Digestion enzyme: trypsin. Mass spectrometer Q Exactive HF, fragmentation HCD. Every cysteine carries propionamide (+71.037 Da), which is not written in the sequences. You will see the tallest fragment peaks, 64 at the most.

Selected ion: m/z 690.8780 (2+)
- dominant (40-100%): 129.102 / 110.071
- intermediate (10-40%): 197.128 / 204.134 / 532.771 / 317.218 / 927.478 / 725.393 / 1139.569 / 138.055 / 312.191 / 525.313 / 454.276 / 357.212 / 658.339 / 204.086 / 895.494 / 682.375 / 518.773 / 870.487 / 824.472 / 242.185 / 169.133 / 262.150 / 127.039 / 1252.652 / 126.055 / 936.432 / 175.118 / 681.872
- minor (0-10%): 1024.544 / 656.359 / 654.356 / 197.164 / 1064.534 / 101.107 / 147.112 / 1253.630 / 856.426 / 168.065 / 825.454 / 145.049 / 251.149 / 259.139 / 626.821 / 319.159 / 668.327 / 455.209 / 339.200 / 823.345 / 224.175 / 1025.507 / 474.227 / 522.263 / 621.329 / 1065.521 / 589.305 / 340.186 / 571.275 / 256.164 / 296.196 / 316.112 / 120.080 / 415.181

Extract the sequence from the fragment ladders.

Precursor (2+) at m/z 690.8780: neutral mass 1379.741 Da.

The y ladder begins at 19.018 (water plus a proton) and is read from the C-terminus:
y1 147.112: +128.094 = K
y2 204.134: +57.022 = G
y3 317.218: +113.084 = L/I
y4 454.276: +137.058 = H
y5 525.313: +71.037 = A
y6 654.356: +129.043 = E
y7 725.393: +71.037 = A
y9 895.494: +170.101 = tentatively A + V, or G + L/I, order unknown
y10 1024.544: +129.050 = E
y11 1139.569: +115.025 = D
y12 1252.652: +113.083 = L/I
Final y -> MH+: 128.10 = K

b series, read from the N-terminus, starting from a proton (1.007):
b2 242.185: +241.178 = tentatively K + L/I, order unknown
b3 357.212: +115.027 = D
b 656.359: +299.147 = tentatively L/I + W, order unknown
b 927.478: +271.119 = tentatively C(+71.04) + P, or D + R, order unknown
b 1064.534: +137.056 = H
Remainder from the last b ion to MH+ minus water: 298.20 = unidentified residues

Result: KLDE[170.101 Da]AEAHLGK, incomplete where a mass is shown. L is written for L/I.

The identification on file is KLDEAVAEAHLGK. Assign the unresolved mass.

- AV: calculated 170.106, observed 170.101
Peptide mass: 1379.741 Da (calculated).

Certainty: secure
Peak identities:
y1-18	129.102
immonium H	110.071
y2	204.134
b10^2+	532.771
y3	317.218
b9	927.478
y7	725.393
y11	1139.569
y5	525.313
y4	454.276
b3	357.212
y9	895.494
p-18^2+ M+1	682.375
b2	242.185
y12	1252.652
p-18^2+	681.872
y10	1024.544
b6	656.359
y6	654.356
b10	1064.534
a1	101.107
y1	147.112
int HL	251.149
y12^2+	626.821
b3-18	339.200
b2-18	224.175
b11^2+	589.305
b3-17	340.186
int DEA	316.112
int DEAV	415.181